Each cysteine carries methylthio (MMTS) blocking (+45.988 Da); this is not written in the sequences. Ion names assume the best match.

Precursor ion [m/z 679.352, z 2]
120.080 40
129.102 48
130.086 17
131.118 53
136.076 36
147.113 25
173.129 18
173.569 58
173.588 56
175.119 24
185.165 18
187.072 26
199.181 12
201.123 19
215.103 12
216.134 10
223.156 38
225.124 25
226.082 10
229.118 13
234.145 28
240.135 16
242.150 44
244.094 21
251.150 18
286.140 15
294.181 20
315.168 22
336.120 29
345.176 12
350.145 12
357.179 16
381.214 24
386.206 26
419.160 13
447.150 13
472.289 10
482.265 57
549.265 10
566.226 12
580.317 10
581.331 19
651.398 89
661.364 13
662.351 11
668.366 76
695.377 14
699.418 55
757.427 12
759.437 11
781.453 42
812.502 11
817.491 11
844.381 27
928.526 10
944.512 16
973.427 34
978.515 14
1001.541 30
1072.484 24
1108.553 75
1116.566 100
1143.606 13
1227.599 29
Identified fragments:
imm(F)	120.080
y1-H2O	129.102
y1-NH3	130.086
imm(Y)	136.076
y1	147.113
y2-H2O	216.134
b2-NH3	225.124
y2	234.145
b2	242.150
internal DGY	336.120
b3	357.179
y3	381.214
y4	482.265
y5	581.331
y6	668.366
y7	781.453
y8	944.512
y9	1001.541
y10	1116.566
y11-NH3	1227.599
Best hit: LQDGYISVTFSK (0.99)
Bond coverage: 10 of 11
Measured neutral mass: 1356.689 Da
Order not fixed by the main ion series: L1-Q2

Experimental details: Sample source (organism): Mus musculus. Conditions of this sample: material: lacrimal gland; strain: BALB/c; health: healthy control; time: 38 weeks of age; extract: urea lysate, S-Trap tryptic digest. Enzyme used for proteolysis: trypsin. MS instrument: Orbitrap Fusion ETD | fragmentation: HCD.